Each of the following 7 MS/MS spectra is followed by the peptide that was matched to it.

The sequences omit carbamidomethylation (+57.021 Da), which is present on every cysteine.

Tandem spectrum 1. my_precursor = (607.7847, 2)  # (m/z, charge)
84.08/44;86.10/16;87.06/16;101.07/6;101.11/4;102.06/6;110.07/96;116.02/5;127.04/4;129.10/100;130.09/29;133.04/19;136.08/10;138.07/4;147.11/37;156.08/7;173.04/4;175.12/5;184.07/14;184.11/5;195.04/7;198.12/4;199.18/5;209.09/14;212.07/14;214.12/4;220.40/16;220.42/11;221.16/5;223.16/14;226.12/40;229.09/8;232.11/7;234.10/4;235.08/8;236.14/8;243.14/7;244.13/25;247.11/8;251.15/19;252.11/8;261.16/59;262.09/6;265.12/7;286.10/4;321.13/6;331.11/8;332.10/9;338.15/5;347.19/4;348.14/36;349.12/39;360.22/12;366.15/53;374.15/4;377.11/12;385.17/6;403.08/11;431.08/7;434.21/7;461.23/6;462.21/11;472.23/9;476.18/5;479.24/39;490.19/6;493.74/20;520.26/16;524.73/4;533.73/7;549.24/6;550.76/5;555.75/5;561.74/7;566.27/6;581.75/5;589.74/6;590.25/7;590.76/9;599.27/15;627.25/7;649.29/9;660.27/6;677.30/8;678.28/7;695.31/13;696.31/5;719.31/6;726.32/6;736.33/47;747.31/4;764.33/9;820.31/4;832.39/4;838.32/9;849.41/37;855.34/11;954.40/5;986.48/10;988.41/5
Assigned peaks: 147.11 -> y1 +K; 261.16 -> y2 +N; 360.22 -> y3 +V; 520.26 -> y4 +C; 649.29 -> y5 +E; 736.33 -> y6 +S; 849.41 -> y7 +L; 986.48 -> y8 +H; 493.74 -> y8^2+; 550.76 -> y9^2+ +N; 229.09 -> b2 +NN; 366.15 -> b3 +H; 479.24 -> b4 +L; 566.27 -> b5 +S; 695.31 -> b6 +E; 855.34 -> b7 +C; 954.40 -> b8 +V; 129.10 -> y1-18; 130.09 -> y1-17; 243.14 -> y2-18; 244.13 -> y2-17; 719.31 -> y6-17; 832.39 -> y7-17; 212.07 -> b2-17; 348.14 -> b3-18; 349.12 -> b3-17; 461.23 -> b4-18; 462.21 -> b4-17; 549.24 -> b5-17; 677.30 -> b6-18; 678.28 -> b6-17; 838.32 -> b7-17; 87.06 -> a1; 338.15 -> a3; 599.27 -> precursor-17^2+; 214.12 -> VN internal; 223.16 -> HL-28 internal; 251.15 -> HL internal; 252.11 -> NH internal; 374.15 -> CVN internal; 377.11 -> SEC internal; 490.19 -> LSEC internal; 84.08 -> imm K-17; 86.10 -> imm L/I; 101.11 -> imm K; 102.06 -> imm E; 110.07 -> imm H; 133.04 -> imm C(cam)
Peptide call: NNHLSECVNK (confidence 99%)
PTMs: only the fixed ones
Molecular formula: C48H79N17O18S
Cleavages seen: 9 of 9

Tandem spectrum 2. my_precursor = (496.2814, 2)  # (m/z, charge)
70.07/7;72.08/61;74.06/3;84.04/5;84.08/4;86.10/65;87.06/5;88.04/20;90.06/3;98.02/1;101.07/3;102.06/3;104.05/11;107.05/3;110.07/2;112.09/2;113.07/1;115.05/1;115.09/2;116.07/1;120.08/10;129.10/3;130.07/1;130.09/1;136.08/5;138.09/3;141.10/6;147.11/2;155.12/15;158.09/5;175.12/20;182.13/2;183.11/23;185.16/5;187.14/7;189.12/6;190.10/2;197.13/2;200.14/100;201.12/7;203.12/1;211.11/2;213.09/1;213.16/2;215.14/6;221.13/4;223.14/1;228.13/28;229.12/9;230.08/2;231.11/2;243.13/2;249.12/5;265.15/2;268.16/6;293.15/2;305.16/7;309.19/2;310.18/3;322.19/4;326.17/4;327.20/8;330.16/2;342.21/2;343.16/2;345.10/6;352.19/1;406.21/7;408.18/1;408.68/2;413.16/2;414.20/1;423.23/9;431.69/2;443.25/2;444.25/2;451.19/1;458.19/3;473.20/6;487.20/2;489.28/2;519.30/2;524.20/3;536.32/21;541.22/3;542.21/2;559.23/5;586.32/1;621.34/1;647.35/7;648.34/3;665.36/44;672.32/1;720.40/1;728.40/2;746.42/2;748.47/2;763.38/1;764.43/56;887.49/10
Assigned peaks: 175.12 -> y1 +R; 322.19 -> y2 +F; 423.23 -> y3 +T; 536.32 -> y4 +I; 665.36 -> y5 +E; 764.43 -> y6 +V; 228.13 -> b2 +NL; 327.20 -> b3 +V; 158.09 -> y1-17; 305.16 -> y2-17; 406.21 -> y3-17; 519.30 -> y4-17; 647.35 -> y5-18; 746.42 -> y6-18; 211.11 -> b2-17; 309.19 -> b3-18; 310.18 -> b3-17; 87.06 -> a1; 200.14 -> a2; 185.16 -> LV-28 internal; 187.14 -> IT-28 internal; 197.13 -> IT-18 internal; 201.12 -> VE-28 internal; 213.16 -> LV internal; 215.14 -> IT internal; 221.13 -> TF-28 internal; 229.12 -> VE internal; 231.11 -> TF-18 internal; 243.13 -> EI internal; 249.12 -> TF internal; 443.25 -> VEIT internal; 72.08 -> imm V; 74.06 -> imm T; 84.04 -> imm E-18; 86.10 -> imm L/I; 102.06 -> imm E; 112.09 -> imm R-17; 120.08 -> imm F
Peptide call: NLVEITFR (confidence 99%)
PTMs: none
Molecular formula: C45H74N12O13
Cleavages seen: 6 of 7

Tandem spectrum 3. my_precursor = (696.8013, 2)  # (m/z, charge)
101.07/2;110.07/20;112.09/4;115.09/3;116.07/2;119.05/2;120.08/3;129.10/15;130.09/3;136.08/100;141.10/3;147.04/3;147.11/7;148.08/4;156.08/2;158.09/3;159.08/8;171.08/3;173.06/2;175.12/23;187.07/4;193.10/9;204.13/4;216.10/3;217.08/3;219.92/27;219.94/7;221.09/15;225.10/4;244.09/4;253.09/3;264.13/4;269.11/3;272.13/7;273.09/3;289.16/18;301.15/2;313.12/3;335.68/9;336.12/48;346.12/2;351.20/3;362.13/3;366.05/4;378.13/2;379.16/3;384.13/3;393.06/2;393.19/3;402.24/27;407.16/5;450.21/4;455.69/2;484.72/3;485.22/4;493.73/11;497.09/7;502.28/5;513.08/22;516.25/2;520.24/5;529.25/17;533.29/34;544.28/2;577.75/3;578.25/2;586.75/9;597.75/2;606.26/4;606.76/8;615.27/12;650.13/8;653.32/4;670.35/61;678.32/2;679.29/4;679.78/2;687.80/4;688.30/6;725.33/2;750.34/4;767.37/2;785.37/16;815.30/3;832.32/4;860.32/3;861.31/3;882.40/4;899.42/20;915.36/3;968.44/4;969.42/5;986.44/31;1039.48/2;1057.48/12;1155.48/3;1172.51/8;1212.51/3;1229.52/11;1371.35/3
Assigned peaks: 175.12 -> y1 +R; 289.16 -> y2 +N; 402.24 -> y3 +L; 533.29 -> y4 +M; 670.35 -> y5 +H; 785.37 -> y6 +D; 393.19 -> y6^2+; 899.42 -> y7 +N; 450.21 -> y7^2+; 986.44 -> y8 +S; 493.73 -> y8^2+; 1057.48 -> y9 +A; 529.25 -> y9^2+; 1172.51 -> y10 +D; 586.75 -> y10^2+; 1229.52 -> y11 +G; 615.27 -> y11^2+; 221.09 -> b2 +YG; 336.12 -> b3 +D; 407.16 -> b4 +A; 860.32 -> b8; 158.09 -> y1-17; 272.13 -> y2-17; 653.32 -> y5-17; 767.37 -> y6-18; 968.44 -> y8-18; 969.42 -> y8-17; 484.72 -> y8-18^2+; 1039.48 -> y9-18; 520.24 -> y9-18^2+; 1155.48 -> y10-17; 577.75 -> y10-18^2+; 578.25 -> y10-17^2+; 1212.51 -> y11-17; 606.26 -> y11-18^2+; 606.76 -> y11-17^2+; 193.10 -> a2; 379.16 -> a4; 832.32 -> a8; 687.80 -> precursor-18^2+; 159.08 -> AS internal; 173.06 -> GD internal; 187.07 -> DA internal; 225.10 -> DH-28 internal; 244.09 -> GDA internal; 253.09 -> DH internal; 269.11 -> HM internal; 384.13 -> DHM internal; 110.07 -> imm H; 112.09 -> imm R-17; 136.08 -> imm Y; 688.30 -> precursor-18^2+ isotope
Peptide call: YGDASNDHMLNR (confidence 99%)
PTMs: none
Molecular formula: C56H85N19O21S
Cleavages seen: 11 of 11

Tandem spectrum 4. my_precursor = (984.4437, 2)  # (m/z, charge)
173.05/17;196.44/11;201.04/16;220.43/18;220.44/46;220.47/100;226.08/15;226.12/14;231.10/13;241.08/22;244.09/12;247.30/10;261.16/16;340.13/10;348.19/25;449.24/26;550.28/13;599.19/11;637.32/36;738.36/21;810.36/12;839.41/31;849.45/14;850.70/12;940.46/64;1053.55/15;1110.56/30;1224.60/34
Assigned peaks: 261.16 -> y2 +NK; 348.19 -> y3 +S; 449.24 -> y4 +T; 550.28 -> y5 +T; 637.32 -> y6 +S; 738.36 -> y7 +T; 839.41 -> y8 +T; 940.46 -> y9 +T; 1053.55 -> y10 +L; 1110.56 -> y11 +G; 1224.60 -> y12 +N; 241.08 -> b2-18; 599.19 -> b5-17; 231.10 -> a2; 226.08 -> EN-18 internal; 244.09 -> EN internal
Peptide call: EEENNQNGLTTTSTTSNK (confidence 99%)
PTMs: none
Molecular formula: C76H126N24O37
Cleavages seen: 11 of 17

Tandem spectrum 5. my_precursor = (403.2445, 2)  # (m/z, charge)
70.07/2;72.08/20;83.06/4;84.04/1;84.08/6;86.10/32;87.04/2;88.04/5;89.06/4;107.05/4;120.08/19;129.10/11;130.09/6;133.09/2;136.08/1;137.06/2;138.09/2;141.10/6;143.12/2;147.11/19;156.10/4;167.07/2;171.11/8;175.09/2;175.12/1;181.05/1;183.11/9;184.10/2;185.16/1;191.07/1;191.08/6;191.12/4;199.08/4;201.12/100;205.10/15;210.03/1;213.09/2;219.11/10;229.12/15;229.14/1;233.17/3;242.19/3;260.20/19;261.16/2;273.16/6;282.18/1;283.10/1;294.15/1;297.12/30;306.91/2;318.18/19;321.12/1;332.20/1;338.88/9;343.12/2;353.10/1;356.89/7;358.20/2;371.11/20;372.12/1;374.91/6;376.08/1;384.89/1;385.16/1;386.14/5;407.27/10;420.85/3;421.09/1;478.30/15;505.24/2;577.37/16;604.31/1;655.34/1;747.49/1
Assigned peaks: 147.11 -> y1 +K; 260.20 -> y2 +L; 407.27 -> y3 +F; 478.30 -> y4 +A; 577.37 -> y5 +V; 229.12 -> b2 +DL; 129.10 -> y1-18; 130.09 -> y1-17; 242.19 -> y2-18; 88.04 -> a1; 201.12 -> a2; 143.12 -> VA-28 internal; 171.11 -> VA internal; 191.12 -> AF-28 internal; 219.11 -> AF internal; 233.17 -> FL-28 internal; 261.16 -> FL internal; 318.18 -> VAF internal; 332.20 -> AFL internal; 72.08 -> imm V; 84.08 -> imm K-17; 86.10 -> imm L/I; 120.08 -> imm F
Peptide call: DLVAFLK (confidence 95%)
PTMs: none
Molecular formula: C39H64N8O10
Cleavages seen: 5 of 6

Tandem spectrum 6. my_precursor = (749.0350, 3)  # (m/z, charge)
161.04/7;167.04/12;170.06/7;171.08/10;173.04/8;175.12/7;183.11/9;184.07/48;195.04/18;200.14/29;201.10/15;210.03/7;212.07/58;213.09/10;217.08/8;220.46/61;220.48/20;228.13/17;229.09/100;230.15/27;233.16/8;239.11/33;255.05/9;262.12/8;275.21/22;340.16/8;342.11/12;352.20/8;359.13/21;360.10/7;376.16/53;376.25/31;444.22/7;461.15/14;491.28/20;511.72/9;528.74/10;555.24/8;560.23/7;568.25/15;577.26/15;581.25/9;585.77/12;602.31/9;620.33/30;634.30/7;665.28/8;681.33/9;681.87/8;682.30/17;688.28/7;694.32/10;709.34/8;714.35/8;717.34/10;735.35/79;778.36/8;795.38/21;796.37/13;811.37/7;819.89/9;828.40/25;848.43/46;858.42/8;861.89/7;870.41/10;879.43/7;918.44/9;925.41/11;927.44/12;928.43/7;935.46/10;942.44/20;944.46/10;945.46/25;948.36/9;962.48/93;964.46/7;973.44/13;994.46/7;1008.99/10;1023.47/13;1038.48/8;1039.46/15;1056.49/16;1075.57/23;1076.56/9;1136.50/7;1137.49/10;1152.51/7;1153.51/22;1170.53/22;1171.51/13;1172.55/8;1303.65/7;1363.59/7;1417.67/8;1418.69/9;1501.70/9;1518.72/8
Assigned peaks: 275.21 -> y2 +KK; 376.25 -> y3 +T; 491.28 -> y4 +D; 620.33 -> y5 +E; 735.35 -> y6 +D; 848.43 -> y7 +I; 962.48 -> y8 +N; 1075.57 -> y9 +L; 1303.65 -> y11 +NN; 1417.67 -> y12 +N; 709.34 -> y12^2+; 1518.72 -> y13 +T; 935.46 -> y16^2+ +ITH; 1008.99 -> y17^2+ +F; 229.09 -> b2 +NN; 376.16 -> b3 +F; 828.40 -> b7; 942.44 -> b8 +N; 1056.49 -> b9 +N; 528.74 -> b9^2+; 1170.53 -> b10 +N; 585.77 -> b10^2+; 602.31 -> y5-18; 717.34 -> y6-18; 944.46 -> y8-18; 945.46 -> y8-17; 1501.70 -> y13-17; 819.89 -> y14-17^2+; 870.41 -> y15-17^2+; 212.07 -> b2-17; 359.13 -> b3-17; 811.37 -> b7-17; 925.41 -> b8-17; 1038.48 -> b9-18; 1039.46 -> b9-17; 1152.51 -> b10-18; 1153.51 -> b10-17; 577.26 -> b10-17^2+; 201.10 -> a2; 200.14 -> NL-28 internal; 217.08 -> DT internal; 228.13 -> NL internal; 230.15 -> TK internal; 239.11 -> TH internal; 262.12 -> NF internal; 340.16 -> THT internal; 352.20 -> ITH internal; 360.10 -> DED internal; 461.15 -> DEDT internal
Peptide call: NNFITHTNNNLNIDEDTKK (confidence 99%)
PTMs: none
Molecular formula: C94H149N29O35
Cleavages seen: 14 of 18

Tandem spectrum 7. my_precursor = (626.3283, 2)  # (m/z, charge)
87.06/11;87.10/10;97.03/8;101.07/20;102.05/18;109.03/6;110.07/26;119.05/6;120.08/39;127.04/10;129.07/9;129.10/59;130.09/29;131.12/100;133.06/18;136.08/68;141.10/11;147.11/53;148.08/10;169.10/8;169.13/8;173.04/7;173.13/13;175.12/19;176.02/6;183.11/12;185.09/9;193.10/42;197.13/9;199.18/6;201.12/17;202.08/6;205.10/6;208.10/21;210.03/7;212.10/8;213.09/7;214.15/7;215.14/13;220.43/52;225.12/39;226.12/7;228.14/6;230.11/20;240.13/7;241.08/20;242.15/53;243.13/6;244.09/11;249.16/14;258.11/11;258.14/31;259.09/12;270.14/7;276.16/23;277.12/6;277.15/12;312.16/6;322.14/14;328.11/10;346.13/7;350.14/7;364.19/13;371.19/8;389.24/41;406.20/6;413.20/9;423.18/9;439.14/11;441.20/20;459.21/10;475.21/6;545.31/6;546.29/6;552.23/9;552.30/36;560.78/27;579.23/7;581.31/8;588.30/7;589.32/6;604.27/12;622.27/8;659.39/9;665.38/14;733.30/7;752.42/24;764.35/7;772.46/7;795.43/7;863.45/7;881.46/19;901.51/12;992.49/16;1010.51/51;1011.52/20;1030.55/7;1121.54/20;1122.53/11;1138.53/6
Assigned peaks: 147.11 -> y1 +K; 276.16 -> y2 +E; 389.24 -> y3 +L; 552.30 -> y4 +Y; 665.38 -> y5 +L; 752.42 -> y6 +S; 881.46 -> y7 +E; 1010.51 -> y8 +E; 242.15 -> b2 +LQ; 371.19 -> b3 +E; 129.10 -> y1-18; 130.09 -> y1-17; 258.14 -> y2-18; 863.45 -> y7-18; 992.49 -> y8-18; 1121.54 -> y9-17; 560.78 -> y9-18^2+; 225.12 -> b2-17; 214.15 -> a2; 328.11 -> EES-18 internal; 346.13 -> EES internal; 364.19 -> SLY internal; 406.20 -> YLE internal; 459.21 -> EESL internal; 101.07 -> imm Q; 102.05 -> imm E; 136.08 -> imm Y
Peptide call: LQEESLYLEK (confidence 99%)
PTMs: none
Molecular formula: C56H90N12O20
Cleavages seen: 8 of 9

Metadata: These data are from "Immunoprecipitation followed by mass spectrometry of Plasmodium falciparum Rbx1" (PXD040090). The origin of the sample is Plasmodium falciparum 3D7. Conditions of this sample: genotype: episomal PfRbx1-myc expression; treatment: Myc-Trap immunoprecipitation; extract: anti-Myc immunoprecipitate eluate. Proteolysis was carried out with trypsin. The instrument in this experiment was Q Exactive HF; ions were fragmented by HCD.